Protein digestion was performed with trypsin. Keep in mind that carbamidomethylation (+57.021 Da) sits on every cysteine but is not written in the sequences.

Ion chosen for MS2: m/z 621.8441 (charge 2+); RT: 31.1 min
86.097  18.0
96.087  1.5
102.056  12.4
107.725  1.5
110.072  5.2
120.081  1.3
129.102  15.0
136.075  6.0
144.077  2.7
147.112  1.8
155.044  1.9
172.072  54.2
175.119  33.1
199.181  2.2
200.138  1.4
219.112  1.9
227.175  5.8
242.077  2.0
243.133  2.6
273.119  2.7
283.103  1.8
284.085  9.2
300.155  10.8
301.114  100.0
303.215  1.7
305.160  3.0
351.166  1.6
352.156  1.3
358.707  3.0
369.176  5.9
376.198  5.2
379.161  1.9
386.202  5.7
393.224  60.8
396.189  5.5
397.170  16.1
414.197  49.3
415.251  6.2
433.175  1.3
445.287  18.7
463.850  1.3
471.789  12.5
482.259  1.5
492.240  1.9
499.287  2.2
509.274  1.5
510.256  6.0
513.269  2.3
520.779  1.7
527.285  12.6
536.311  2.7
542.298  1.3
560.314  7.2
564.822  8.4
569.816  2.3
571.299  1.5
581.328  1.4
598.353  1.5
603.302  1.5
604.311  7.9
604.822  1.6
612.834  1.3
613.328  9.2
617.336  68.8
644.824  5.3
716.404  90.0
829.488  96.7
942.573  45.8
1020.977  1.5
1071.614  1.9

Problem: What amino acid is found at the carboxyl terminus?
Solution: R = arginine.

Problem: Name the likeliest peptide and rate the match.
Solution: NGEIIVGDAAKR [very high]

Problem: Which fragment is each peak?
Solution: Imm-L/I = 86.097, Imm-E = 102.056, a2 = 144.077, b2-NH3 = 155.044, b2 = 172.072, y1 = 175.119, int II-CO = 199.181, int AK = 200.138, int II = 227.175, int EI = 243.133, a3 = 273.119, b3-H2O = 283.103, b3-NH3 = 284.085, int GEI = 300.155, b3 = 301.114, y2 = 303.215, y7^2+ = 358.707, a4 = 386.202, b4-H2O = 396.189, b4-NH3 = 397.170, b4 = 414.197, y8^2+ = 415.251, y4 = 445.287, y9^2+ = 471.789, a5 = 499.287, b5-H2O = 509.274, b5-NH3 = 510.256, b5 = 527.285, y10^2+ = 536.311, y5 = 560.314, y11^2+ = 564.822, p-H2O^2+ = 612.834, p-NH3^2+ = 613.328, y6 = 617.336, y7 = 716.404, y8 = 829.488, y9 = 942.573, y10 = 1071.614

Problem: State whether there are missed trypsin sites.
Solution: Missed after K11; count 1.